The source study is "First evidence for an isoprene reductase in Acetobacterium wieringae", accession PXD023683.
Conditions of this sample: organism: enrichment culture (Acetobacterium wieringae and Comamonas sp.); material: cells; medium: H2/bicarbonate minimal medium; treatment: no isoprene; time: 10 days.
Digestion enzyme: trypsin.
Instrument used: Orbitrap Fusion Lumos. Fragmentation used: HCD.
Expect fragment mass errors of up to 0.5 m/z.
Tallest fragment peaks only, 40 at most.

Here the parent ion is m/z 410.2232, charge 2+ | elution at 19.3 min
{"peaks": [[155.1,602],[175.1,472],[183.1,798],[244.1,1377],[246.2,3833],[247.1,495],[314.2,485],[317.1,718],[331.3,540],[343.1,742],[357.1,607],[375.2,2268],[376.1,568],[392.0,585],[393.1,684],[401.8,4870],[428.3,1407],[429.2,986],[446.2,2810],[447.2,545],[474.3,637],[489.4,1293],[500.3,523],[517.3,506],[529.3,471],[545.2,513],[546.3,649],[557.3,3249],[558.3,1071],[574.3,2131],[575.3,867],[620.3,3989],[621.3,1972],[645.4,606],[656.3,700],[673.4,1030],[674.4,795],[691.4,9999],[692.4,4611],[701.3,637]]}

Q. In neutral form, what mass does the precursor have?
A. It comes to 818.432 Da, via (m/z − 1.00728) × 2.

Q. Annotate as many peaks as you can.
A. 246.2 is y2, 375.2 is y3, 489.4 is y4, 620.3 is y5, 691.4 is y6, 331.3 is b3, 574.3 is b5, 673.4 is b6, 183.1 is b2-17, 314.2 is b3-17, 428.3 is b4-17, 557.3 is b5-17, 656.3 is b6-17, 546.3 is a5, 376.1 is y3 M+1, 558.3 is b5-17 M+1, 575.3 is b5 M+1, 621.3 is y5 M+1, 692.4 is y6 M+1

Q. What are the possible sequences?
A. KAMNEVK
Confidence in the match: 99%

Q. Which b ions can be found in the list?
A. b3, b5 and b6.